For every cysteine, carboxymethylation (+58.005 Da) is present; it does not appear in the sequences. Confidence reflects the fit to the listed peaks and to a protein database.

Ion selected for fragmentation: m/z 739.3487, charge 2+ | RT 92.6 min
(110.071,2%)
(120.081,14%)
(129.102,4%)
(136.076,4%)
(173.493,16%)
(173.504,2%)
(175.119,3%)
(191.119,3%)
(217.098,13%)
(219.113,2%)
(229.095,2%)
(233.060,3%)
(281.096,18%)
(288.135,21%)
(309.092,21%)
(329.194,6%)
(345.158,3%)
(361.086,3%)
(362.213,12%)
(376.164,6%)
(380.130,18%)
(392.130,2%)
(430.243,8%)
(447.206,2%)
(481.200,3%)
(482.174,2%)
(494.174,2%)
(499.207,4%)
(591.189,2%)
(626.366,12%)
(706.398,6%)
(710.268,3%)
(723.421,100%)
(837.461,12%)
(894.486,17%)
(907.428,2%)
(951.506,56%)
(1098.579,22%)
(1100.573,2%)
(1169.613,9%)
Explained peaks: y7 at 723.42, y10 at 951.51, y11 at 1098.58, b2 at 309.09, a2 at 281.10, b3 at 380.13, y9 at 894.49, Imm-F at 120.08, y7++ at 362.21, y8 at 837.46, y6 at 626.37, y12 at 1169.61, y4 at 430.24, y7-NH3 at 706.40, y3 at 329.19, internal FGGN at 376.16, internal CA at 233.06, y1 at 175.12, internal AF-CO at 191.12, internal AF at 219.11, internal GGN at 229.10
Assignment: FCAFGGNPPVTGPR
How sure: almost certain
PTMs: only the fixed ones | Precursor error: +0.6 ppm | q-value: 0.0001 | Protein match: DNA-directed RNA polymerase I subunit RPA34 (POLR1G, O15446) | Residues: 149-162 | Measured neutral mass: 1476.683 Da | Residues whose order the peaks leave open: F1-C2, P9-V10, G12-P13

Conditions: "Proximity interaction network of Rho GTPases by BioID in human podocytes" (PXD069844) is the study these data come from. The material is from Homo sapiens. Recorded for this sample: material: immortalized podocytes, streptavidin pulldown; treatment: BioID bait Cdc42; genotype: wild type. The digest was prepared with trypsin. What were the spectra measured on? Orbitrap Fusion.